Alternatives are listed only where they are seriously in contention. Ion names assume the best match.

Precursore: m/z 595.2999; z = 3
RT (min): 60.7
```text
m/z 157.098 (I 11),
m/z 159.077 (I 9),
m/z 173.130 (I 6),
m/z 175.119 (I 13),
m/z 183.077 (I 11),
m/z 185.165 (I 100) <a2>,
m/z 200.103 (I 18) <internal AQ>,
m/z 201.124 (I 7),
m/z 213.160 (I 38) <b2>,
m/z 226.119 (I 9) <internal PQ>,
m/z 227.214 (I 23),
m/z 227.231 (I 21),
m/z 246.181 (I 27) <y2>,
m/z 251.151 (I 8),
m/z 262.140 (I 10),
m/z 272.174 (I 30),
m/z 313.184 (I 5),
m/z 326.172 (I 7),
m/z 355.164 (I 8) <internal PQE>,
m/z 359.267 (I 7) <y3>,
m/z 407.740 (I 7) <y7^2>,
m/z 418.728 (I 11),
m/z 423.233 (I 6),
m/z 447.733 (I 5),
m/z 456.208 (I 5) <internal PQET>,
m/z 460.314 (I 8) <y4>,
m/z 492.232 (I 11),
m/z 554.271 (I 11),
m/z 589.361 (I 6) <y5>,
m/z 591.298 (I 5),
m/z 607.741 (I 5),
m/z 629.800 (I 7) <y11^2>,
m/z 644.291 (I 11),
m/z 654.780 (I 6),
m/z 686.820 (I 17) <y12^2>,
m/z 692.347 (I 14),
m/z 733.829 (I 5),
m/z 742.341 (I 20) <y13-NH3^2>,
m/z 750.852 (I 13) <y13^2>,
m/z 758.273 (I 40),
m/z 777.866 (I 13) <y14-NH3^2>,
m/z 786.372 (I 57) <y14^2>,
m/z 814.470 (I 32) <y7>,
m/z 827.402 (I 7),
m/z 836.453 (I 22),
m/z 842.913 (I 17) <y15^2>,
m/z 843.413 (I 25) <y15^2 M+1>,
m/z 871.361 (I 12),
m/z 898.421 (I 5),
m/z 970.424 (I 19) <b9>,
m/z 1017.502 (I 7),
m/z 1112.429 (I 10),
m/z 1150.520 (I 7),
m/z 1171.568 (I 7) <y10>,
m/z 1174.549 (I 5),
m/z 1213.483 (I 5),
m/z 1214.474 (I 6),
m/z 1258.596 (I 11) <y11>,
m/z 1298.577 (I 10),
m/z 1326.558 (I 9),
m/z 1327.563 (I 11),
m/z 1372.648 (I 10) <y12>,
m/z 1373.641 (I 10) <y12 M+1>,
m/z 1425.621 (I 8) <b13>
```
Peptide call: VLAQNSGYDPQETLVK with a sodium ion in place of a proton (+21.982 Da) (unlocalised) (90%)
Source protein: Chaperonin-containing TCP1, subunit 6A (zeta 1) (cct6a, Q7ZYX4) | Precursor neutral mass: 1782.878 Da

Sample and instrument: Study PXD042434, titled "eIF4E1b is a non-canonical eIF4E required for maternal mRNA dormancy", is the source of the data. Species of origin: Danio rerio. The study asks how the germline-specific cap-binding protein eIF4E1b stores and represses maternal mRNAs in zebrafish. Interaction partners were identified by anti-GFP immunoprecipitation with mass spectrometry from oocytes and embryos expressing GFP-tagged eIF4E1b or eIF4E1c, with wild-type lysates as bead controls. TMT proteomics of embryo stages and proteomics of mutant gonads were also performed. For digestion, trypsin was used. The fragmentation method was HCD.